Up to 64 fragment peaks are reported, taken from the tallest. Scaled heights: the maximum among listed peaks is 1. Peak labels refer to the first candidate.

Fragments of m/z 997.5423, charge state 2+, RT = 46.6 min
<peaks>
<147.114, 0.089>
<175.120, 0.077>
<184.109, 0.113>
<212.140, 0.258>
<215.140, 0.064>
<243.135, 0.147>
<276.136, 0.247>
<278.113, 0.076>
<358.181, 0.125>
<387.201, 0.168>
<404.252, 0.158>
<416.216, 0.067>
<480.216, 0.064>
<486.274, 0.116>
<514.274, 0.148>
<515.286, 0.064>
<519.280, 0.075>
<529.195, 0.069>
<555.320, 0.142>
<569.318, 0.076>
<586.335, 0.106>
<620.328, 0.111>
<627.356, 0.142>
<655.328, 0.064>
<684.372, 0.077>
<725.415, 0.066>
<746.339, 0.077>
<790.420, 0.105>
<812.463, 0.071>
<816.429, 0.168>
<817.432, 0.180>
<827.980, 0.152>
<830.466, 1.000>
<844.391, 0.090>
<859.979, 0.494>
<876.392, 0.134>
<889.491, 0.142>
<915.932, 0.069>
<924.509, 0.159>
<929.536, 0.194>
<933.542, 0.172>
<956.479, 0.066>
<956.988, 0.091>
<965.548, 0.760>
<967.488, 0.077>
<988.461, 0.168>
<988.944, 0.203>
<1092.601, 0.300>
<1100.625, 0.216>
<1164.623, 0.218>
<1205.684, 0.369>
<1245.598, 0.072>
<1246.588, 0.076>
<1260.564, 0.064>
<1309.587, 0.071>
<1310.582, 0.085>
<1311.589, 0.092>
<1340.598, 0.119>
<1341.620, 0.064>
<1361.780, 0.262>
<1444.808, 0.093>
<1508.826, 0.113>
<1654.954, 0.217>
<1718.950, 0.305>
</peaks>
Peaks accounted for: 147.114 y1 | 404.252 y3 | 519.280 y4 | 620.328 y5 | 830.466 y7 | 929.536 y8 | 1092.601 y9 | 1205.684 y10 | 1361.780 y12 | 276.136 b2 | 486.274 b4 | 1164.623 b10 | 812.463 y7-H2O | 1444.808 y13-CH4SO | 1654.954 y15-CH4SO | 212.140 b2-CH4SO | 569.318 b5-CH4SO | 1100.625 b10-CH4SO | 965.548 parent-CH4SO++ | 215.140 int. LT | 358.181 int. PLM[Oxidation] | 514.274 int. PLM[Oxidation]GV | 555.320 int. PLTDK | 627.356 int. PLM[Oxidation]GVI
ID: M[Oxidation]KPLM[Oxidation]GVIYVPLTDKEK
P(correct): 99%
Modified residues: oxidation on M1 and oxidation on M5; Theoretical neutral mass: 1993.0628 Da; Precursor mass error: +3.6 ppm; Intensity explained: 53%; Bond coverage: 11 of 16; Species: Homo sapiens; Measured neutral mass: 1993.070 Da; Residues whose order the peaks leave open: M1-K2, P3-L4, G6-V7, P11-L12, K15-E16

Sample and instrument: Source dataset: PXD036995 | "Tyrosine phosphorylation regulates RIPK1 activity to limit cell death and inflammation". Sample organism: Homo sapiens. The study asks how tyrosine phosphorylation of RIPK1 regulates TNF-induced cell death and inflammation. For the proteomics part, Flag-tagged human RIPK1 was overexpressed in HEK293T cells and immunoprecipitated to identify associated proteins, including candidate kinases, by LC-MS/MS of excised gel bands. Sample details: strain: HEK293T; material: cells; genotype: overexpression of Flag-tagged human RIPK1; treatment: anti-Flag pull-down of Flag-RIPK1; extract: anti-Flag immunoprecipitate, in-gel tryptic digest. Digestion was done with trypsin. Spectra were acquired by HCD fragmentation; the instrument was Orbitrap Fusion.